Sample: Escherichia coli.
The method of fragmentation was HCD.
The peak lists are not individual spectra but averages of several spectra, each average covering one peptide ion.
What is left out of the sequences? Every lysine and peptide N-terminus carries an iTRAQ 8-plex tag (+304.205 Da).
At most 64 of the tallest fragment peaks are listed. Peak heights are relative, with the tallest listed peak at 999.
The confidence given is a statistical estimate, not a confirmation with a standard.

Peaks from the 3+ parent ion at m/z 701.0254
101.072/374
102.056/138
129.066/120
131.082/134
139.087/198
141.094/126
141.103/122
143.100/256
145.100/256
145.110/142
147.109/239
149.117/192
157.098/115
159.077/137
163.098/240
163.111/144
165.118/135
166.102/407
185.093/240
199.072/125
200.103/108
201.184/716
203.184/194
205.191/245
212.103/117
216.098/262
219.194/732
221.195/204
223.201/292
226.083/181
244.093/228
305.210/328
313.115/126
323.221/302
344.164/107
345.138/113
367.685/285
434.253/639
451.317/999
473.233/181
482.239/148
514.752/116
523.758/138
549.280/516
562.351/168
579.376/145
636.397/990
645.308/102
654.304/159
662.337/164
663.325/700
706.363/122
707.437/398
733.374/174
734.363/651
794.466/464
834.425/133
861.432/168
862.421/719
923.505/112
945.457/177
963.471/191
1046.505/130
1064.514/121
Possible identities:
  EN(deam)NAQTTNESAGQK (very likely, 95%)
Modified residues: deamidation on N2; Molecular formula: C71[13C]14H141N25[15N]2O34; Intensity explained: 56%; Bonds covered: 13 of 13; Source protein: Osmotically-inducible protein Y (osmY, P0AFH8); Residues whose order the peaks leave open: none
Peak labels:
101.072/374 immonium Q
102.056/138 immonium E
129.066/120 internal-AG
131.082/134 internal-SA-CO
139.087/198 unknown
141.094/126 unknown
141.103/122 unknown
143.100/256 unknown
145.100/256 unknown
145.110/142 unknown
147.109/239 unknown
149.117/192 unknown
157.098/115 unknown
159.077/137 internal-SA
163.098/240 unknown
163.111/144 unknown
165.118/135 unknown
166.102/407 unknown
185.093/240 unknown
199.072/125 unknown
200.103/108 internal-AQ
201.184/716 unknown
203.184/194 unknown
205.191/245 unknown
212.103/117 unknown
216.098/262 internal-TN
219.194/732 unknown
221.195/204 unknown
223.201/292 unknown
226.083/181 internal-NE-H2O
244.093/228 internal-NE
305.210/328 whole tag
313.115/126 unknown
323.221/302 unknown
344.164/107 unknown
345.138/113 internal-TNE
367.685/285 unknown
434.253/639 b1
451.317/999 y1
473.233/181 unknown
482.239/148 unknown
514.752/116 unknown
523.758/138 unknown
549.280/516 b2
562.351/168 y2-NH3
579.376/145 y2
636.397/990 y3
645.308/102 b3-H2O
654.304/159 unknown
662.337/164 unknown
663.325/700 b3
706.363/122 a4
707.437/398 y4
733.374/174 unknown
734.363/651 b4
794.466/464 y5
834.425/133 a5
861.432/168 unknown
862.421/719 b5
923.505/112 y6
945.457/177 b6-H2O
963.471/191 b6
1046.505/130 b7-H2O
1064.514/121 b7